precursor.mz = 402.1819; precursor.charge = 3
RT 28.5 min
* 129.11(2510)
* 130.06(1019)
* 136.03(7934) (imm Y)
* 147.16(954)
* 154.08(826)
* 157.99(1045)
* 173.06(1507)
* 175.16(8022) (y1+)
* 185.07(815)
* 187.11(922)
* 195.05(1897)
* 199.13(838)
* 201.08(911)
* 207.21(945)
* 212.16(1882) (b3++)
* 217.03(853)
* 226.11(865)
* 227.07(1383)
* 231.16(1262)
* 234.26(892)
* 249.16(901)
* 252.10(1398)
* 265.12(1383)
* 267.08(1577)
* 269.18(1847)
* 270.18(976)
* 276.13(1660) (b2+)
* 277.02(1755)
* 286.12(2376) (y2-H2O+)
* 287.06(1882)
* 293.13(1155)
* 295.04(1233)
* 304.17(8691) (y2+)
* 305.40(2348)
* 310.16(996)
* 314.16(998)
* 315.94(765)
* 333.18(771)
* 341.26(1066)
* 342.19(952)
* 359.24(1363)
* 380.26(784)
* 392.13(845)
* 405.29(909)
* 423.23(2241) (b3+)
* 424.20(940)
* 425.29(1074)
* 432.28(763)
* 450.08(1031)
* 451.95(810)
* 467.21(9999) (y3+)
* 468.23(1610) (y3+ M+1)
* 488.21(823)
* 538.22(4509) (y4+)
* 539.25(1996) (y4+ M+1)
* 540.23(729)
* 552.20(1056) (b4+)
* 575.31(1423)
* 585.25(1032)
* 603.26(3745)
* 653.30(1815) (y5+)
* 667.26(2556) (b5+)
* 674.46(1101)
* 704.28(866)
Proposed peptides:
  KM(+15.99)FEDAYER | high, 99%
PTMs: oxidation on M2; Molecular formula: C52H77N13O18S; Monoisotopic mass: 1203.5230 Da; Error: +0.7 ppm; Intensity explained: 49%; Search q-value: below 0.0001; Precursor neutral mass: 1203.524 Da; Stretches of unproven order: K1-M2

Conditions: Taxonomy: Arabidopsis thaliana. Experimental condition: treatment: CLE45 peptide; material: roots; dose: 20 nM; time: 3 h treatment; extract: anti-GFP immunoprecipitate, gel lane 15-250 kDa. Protein digestion was performed with trypsin. Recorded on Orbitrap Fusion. Fragment masses are of low resolution, good to about 0.5 m/z.